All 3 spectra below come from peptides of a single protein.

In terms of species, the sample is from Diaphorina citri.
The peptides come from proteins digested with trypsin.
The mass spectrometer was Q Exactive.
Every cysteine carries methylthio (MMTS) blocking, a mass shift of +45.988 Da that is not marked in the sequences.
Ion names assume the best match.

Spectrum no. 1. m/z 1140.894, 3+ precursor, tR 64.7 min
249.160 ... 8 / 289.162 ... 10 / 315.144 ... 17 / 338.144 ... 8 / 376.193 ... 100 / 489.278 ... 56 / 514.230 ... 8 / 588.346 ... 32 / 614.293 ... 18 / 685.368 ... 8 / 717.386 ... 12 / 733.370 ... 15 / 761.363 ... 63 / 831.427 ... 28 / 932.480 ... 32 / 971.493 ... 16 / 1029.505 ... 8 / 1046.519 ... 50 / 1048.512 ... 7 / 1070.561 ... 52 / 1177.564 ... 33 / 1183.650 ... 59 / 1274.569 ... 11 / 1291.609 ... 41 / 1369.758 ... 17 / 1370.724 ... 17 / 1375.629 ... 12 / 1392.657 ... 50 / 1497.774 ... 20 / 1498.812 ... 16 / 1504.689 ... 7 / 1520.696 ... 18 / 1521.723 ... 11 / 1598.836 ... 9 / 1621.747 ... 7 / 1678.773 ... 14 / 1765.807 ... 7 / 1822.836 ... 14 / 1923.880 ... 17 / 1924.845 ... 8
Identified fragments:
289.162,y2
376.193,y3
489.278,y4
588.346,y5
717.386,y6
831.427,y7
932.480,y8
1046.519,y9
1177.564,y10
1291.609,y11
1392.657,y12
1520.696,y13
1621.747,y14
1678.773,y15
1765.807,y16
1822.836,y17
1923.880,y18
614.293,b5
761.363,b6
971.493,b8
1070.561,b9
1183.650,b10
685.368,b11^2
1497.774,b12
1598.836,b13
1029.505,y9-NH3
1274.569,y11-NH3
1375.629,y12-NH3
249.160,a2
733.370,a6
315.144,internal WQ
338.144,internal AEH
Proposed sequence: LYAEHFPLVIWQTGSGTQTNMNTNEVISNR - 99%

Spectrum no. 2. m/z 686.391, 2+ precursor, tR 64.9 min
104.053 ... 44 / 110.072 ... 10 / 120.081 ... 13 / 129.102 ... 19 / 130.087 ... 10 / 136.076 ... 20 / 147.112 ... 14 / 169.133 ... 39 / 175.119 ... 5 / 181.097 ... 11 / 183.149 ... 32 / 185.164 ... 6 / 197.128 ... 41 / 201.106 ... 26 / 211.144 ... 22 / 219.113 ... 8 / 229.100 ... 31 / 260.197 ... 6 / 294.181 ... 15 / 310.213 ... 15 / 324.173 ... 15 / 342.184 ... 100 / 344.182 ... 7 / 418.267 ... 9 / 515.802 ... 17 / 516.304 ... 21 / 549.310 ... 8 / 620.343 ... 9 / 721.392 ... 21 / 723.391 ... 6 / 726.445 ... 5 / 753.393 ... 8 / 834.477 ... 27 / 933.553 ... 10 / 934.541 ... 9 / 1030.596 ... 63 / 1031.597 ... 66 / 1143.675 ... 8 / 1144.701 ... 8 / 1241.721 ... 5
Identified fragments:
147.112,y1
260.197,y2
418.267,y4
549.310,y5
620.343,y6
721.392,y7
834.477,y8
933.553,y9
1030.596,y10
515.802,y10^2
1143.675,y11
229.100,b2
342.184,b3
129.102,y1-H2O
130.087,y1-NH3
324.173,b3-H2O
201.106,a2
169.133,internal PV-CO
183.149,internal PL-CO
197.128,internal PV
211.144,internal PL
310.213,internal LPV
104.053,Imm-M
516.304,y10^2 M+1
1031.597,y10 M+1
Proposed sequence: MPLPVITAMGTLK - 99%

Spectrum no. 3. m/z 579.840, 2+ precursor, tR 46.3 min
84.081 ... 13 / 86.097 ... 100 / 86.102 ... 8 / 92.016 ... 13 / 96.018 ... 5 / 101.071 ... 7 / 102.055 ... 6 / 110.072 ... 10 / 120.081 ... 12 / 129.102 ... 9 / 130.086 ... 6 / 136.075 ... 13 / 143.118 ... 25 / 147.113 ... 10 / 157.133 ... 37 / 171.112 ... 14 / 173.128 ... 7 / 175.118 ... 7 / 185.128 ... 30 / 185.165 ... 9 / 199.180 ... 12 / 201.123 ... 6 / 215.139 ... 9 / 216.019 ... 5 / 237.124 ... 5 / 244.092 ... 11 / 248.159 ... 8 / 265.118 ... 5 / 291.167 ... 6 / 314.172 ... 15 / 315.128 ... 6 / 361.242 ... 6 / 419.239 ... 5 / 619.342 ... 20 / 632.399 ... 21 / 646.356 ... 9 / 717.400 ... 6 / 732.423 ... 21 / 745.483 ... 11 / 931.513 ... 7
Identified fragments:
147.113,y1
291.167,y3
619.342,y7
732.423,y8
185.128,b2
314.172,b3
129.102,y1-H2O
130.086,y1-NH3
157.133,a2
143.118,internal LG-CO
171.112,internal LG
215.139,internal TL
84.081,Imm-K-NH3
86.097,Imm-L/I
102.055,Imm-E
Proposed sequence: AIEILGGTLGSK - 99%

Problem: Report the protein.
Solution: fumarate hydratase (LOC103512153, A0A1S4EES7).

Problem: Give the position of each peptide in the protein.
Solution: MPLPVITAMGTLK (68-80), LYAEHFPLVIWQTGSGTQTNMNTNEVISNR (112-141), AIEILGGTLGSK (142-153).

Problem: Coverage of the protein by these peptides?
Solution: The sequence coverage is 55 of 309 residues, equal to 18%.